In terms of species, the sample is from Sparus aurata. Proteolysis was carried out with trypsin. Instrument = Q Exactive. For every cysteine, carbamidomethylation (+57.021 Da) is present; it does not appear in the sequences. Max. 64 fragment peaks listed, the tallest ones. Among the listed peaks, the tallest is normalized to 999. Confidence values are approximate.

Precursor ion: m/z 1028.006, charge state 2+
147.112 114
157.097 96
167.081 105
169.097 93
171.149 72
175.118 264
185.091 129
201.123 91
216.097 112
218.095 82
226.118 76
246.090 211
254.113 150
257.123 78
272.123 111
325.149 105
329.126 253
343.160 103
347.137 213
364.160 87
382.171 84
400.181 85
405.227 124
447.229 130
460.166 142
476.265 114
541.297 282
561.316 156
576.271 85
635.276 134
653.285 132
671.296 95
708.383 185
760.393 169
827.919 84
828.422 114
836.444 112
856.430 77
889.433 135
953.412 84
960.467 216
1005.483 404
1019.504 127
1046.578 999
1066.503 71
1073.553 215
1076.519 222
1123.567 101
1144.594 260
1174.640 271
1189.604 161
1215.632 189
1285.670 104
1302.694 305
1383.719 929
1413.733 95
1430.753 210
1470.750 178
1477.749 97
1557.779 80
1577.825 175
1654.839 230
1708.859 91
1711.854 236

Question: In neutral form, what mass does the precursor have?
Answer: With 1.00728 as the proton mass, (m/z − 1.00728) × 2 = 2053.997 Da.

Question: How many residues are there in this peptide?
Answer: 17 residues.

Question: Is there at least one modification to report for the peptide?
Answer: The answer is no.

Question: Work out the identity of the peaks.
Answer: 175.12 y1+ +R, 405.23 y3+ +MV, 561.32 y5+ +GV, 708.38 y6+ +F, 836.44 y7+ +Q, 1046.58 y9+ +PL, 1174.64 y10+ +Q, 1302.69 y11+ +Q, 1430.75 y12+ +Q, 1577.83 y13+ +F, 1708.86 y14+ +M, 246.09 b2+ +NM, 347.14 b3+ +T, 1285.67 y11-NH3+, 1413.73 y12-NH3+, 329.13 b3-H2O+, 460.17 b4-H2O+, 218.10 a2+

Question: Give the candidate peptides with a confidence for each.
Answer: NMTMFQQQPLQFGVMVR
Confidence: 0.99
Further peaks fit a co-eluting peptide: PSSAGPSSPAAALAEALENSAR, 2+, precursor 1027.51. Ions: 185.09 b2+, 272.12 b3+, 343.16 b4+, 400.18 b5+, 447.23 y4+, 576.27 y5+, 671.30 b8+, 760.39 y7+, 889.43 y8+, 960.47 y9+, 1073.55 y10+, 1144.59 y11+, 1215.63 y12+, 1383.72 y14+, 1470.75 y15+, 1557.78 y16+, 1654.84 y17+, 1711.85 y18+